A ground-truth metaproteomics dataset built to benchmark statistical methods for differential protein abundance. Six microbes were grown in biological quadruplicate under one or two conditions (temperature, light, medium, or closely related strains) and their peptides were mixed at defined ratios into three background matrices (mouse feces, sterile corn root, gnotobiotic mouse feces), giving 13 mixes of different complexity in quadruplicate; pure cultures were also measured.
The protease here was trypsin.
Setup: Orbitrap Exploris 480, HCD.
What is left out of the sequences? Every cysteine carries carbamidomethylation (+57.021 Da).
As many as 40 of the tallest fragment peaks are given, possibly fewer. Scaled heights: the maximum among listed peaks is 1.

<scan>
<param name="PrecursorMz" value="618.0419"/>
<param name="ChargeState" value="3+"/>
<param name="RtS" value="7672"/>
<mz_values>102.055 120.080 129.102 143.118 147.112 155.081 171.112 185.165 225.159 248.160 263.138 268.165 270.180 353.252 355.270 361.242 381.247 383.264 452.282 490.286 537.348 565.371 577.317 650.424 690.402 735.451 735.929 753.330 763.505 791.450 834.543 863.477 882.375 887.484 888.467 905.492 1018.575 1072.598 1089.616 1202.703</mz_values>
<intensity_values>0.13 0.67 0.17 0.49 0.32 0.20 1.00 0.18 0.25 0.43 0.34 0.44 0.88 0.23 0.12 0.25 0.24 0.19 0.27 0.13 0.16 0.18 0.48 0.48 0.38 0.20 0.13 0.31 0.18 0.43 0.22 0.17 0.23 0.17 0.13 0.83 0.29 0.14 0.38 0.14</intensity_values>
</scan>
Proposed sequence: VAVLPGLLALNTLSEITK
Reliability: 99%
Lower-ranked matches: nothing close
Theoretical neutral mass: 1851.1081 Da; Precursor mass error: -2.3 ppm; Share of listed intensity explained: 76%; Precursor neutral mass: 1851.104 Da
Peaks accounted for: 102.055 (Imm-E), 129.102 (y(1)-H2O+), 143.118 (a(2)+), 147.112 (y(1)+), 155.081 (PG internal), 171.112 (b(2)+), 248.160 (y(2)+), 268.165 (LPG internal), 270.180 (b(3)+), 355.270 (a(4)+), 361.242 (y(3)+), 381.247 (AVLP internal), 383.264 (b(4)+), 452.282 (PGLLA internal), 490.286 (y(4)+), 565.371 (PGLLAL internal), 577.317 (y(5)+), 650.424 (b(7)+), 690.402 (y(6)+), 763.505 (b(8)+), 791.450 (y(7)+), 834.543 (b(9)+), 887.484 (y(8)-H2O+), 888.467 (y(8)-NH3+), 905.492 (y(8)+), 1018.575 (y(9)+), 1089.616 (y(10)+), 1202.703 (y(11)+)